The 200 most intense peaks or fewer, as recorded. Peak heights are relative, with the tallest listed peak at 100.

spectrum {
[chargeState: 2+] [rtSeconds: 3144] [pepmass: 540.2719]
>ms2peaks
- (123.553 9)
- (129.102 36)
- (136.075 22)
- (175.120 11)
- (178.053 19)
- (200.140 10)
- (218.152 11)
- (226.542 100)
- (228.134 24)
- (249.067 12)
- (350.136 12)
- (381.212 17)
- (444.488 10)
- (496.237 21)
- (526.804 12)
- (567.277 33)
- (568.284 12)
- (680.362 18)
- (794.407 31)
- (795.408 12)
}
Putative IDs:
#1 GDINIADYAK (99%)
Modified residues: none
Monoisotopic mass: 1078.5295 Da
Share of listed intensity explained: 54%
Bond coverage: 6 of 9
From protein: ABC transporter substrate-binding protein (CBS1_01965, A0ABX5QQA2)
Location: 403-412
Ion assignments: 129.102 is y1-H2O, 136.075 is immonium Y, 200.140 is y2-H2O, 218.152 is y2, 350.136 is int. ADY, 381.212 is y3, 496.237 is y4, 567.277 is y5, 568.284 is y5 13C, 680.362 is y6, 794.407 is y7, 795.408 is y7 13C

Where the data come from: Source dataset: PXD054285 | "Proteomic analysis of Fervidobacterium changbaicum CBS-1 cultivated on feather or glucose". Organism of origin: Fervidobacterium changbaicum. Comparative shotgun proteomics of the thermophilic bacterium Fervidobacterium changbaicum CBS-1 grown anaerobically on chicken feather or glucose as sole carbon source. Cellular proteome and exoproteome were analysed to find enzymes involved in feather keratin degradation. Sample details: strain: CBS-1; genome: CP026721. Enzymatic digestion was performed using trypsin. The peptides were measured on Orbitrap Exploris 480.